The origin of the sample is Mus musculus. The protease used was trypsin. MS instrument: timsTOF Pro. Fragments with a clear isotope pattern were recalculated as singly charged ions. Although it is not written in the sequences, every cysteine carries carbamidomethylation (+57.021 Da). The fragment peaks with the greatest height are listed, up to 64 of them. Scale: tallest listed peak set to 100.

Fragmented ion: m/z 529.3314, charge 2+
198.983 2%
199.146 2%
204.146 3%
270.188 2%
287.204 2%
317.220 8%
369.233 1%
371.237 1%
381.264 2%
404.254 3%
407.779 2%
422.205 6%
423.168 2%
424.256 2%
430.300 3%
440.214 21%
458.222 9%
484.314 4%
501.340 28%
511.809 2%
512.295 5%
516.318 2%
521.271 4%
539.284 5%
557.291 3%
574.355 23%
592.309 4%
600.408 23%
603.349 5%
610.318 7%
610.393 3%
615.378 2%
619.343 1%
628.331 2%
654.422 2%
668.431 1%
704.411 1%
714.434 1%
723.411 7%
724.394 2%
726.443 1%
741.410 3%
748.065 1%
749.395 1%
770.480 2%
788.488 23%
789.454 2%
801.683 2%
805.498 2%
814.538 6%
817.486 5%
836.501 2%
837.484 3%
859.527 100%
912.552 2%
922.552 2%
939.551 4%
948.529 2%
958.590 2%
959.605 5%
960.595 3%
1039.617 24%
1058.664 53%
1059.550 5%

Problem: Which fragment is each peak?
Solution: 404.254 -> y4, 574.355 -> y6, 788.488 -> y7, 859.527 -> y8, 958.590 -> y9, 199.146 -> b2, 484.314 -> b4, 654.422 -> b6, 770.480 -> y7-H2O

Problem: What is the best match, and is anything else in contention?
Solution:
- VVAK[hydroxyisobutyryl]GLGLSK (very likely, 90%)

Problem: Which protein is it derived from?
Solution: Filamin-A (Flna, Q8BTM8), residues 2560 to 2569.

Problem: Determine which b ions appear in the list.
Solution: b2, b4 and b6.